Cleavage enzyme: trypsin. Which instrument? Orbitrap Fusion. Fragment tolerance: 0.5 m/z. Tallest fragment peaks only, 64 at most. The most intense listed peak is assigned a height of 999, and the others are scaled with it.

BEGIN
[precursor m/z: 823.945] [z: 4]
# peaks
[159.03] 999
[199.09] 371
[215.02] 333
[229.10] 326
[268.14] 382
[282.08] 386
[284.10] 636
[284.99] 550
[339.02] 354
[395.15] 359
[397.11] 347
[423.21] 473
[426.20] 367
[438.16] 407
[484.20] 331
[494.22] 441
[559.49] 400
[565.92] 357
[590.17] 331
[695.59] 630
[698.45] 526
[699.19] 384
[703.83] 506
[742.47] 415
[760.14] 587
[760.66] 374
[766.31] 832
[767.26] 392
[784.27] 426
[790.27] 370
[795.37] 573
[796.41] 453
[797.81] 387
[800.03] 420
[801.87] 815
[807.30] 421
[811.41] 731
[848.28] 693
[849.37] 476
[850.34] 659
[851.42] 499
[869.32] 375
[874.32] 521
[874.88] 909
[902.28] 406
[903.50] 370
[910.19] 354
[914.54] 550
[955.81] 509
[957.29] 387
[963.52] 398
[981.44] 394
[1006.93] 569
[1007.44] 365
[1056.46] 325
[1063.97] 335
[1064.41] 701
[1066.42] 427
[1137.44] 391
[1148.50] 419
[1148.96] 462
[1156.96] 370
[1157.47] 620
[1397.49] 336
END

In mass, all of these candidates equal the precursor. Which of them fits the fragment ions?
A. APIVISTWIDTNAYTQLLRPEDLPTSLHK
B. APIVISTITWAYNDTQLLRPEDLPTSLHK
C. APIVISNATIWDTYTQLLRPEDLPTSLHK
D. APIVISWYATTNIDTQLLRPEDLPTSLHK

It is C, APIVISNATIWDTYTQLLRPEDLPTSLHK. Matched b and y fragment ions: 15 for A, 12 for B, 17 for C and 12 for D.

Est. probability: 98%
Ions assigned: {"imm W": 159.03, "b3+": 282.08, "y2+": 284.10, "y3+": 397.11, "y4+": 484.20, "b5+": 494.22, "b8+": 766.31, "b8+ isotope": 767.26, "y7+": 795.37, "y15++": 874.88, "y8+": 910.19, "y16++": 955.81, "y17++": 1006.93, "y18++": 1064.41, "y19++": 1157.47}